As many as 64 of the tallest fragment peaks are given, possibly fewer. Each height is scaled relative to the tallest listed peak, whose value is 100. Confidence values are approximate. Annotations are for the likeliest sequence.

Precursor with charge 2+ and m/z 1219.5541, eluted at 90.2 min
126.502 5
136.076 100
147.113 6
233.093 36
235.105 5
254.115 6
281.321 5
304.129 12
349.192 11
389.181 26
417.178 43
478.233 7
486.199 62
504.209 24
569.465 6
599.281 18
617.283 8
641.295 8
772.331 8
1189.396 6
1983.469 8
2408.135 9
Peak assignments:
mz,ion
136.076,Imm-Y
486.199,b5-H2O
417.178,b4
389.181,a4
504.209,b5
599.281,b6-H2O
349.192,y3
641.295,y5
772.331,y6
617.283,b6
478.233,y4
254.115,b3
147.113,y1
Peptide: (pyro)-QAAYSLISSYLENNEMYEAMK, probability 90%
Modified residues: cyclisation to pyroglutamate on the N-terminus | Molecular formula: C107H160N24O37S2 | Precursor error: +4.9 ppm | Share of listed intensity explained: 78% | Source protein: Band 7 domain-containing protein (FUT82_07710, A0A0B7H018) | Location: 150-170 | Observed mass: 2437.094 Da

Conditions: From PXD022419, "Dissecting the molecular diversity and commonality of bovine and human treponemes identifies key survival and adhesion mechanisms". The sample: material: cell pellet. The protease here was trypsin. The instrument was Q Exactive.